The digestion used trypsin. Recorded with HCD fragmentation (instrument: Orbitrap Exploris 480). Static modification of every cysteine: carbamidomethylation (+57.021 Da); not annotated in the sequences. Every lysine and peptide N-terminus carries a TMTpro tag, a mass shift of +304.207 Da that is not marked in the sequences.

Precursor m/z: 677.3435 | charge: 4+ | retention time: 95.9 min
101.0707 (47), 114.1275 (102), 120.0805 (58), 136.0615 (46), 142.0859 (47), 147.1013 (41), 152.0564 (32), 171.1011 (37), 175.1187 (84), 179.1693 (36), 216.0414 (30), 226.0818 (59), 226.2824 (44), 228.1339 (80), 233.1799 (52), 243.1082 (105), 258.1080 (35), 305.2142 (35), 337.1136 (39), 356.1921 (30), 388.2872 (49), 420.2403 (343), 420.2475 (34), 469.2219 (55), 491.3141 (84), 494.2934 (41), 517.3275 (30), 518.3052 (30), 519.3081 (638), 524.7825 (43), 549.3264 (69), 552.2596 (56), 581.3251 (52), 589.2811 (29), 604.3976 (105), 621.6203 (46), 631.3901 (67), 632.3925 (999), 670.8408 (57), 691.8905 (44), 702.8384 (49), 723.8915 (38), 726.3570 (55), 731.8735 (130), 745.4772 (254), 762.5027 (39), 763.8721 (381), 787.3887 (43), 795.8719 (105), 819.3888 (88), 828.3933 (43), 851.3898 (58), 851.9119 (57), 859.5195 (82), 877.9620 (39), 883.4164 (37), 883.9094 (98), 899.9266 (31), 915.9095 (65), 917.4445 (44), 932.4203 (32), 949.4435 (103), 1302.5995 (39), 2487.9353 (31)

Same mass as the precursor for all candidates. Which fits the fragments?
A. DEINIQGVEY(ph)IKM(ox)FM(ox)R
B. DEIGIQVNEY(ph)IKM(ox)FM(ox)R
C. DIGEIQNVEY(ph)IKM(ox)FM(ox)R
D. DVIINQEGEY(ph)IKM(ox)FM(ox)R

D, sequence DVIINQEGEY(ph)IKM(ox)FM(ox)R. Matched b and y fragment ions: 6 for A, 6 for B, 6 for C and 11 for D.

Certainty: 0.99
Peak labels:
mz,ion
101.07,immonium Q
120.08,immonium F
175.12,y1
216.04,immonium Y(ph)
228.13,IN internal
243.11,NQ internal
258.11,QE internal
305.21,tag ion
356.19,INQ internal
420.24,b1
469.22,y3
491.31,a2
519.31,b2
524.78,y5 2+
549.33,y6-CH4SO 2+
552.26,y4-CH4SO
581.33,y6 2+
604.40,a3
632.39,b3
670.84,y7-CH4SO 2+
702.84,y7 2+
745.48,b4
763.87,y9-CH4SO 2+
795.87,y9 2+
851.39,y10-H2O 2+
859.52,b5
915.91,y11-NH3 2+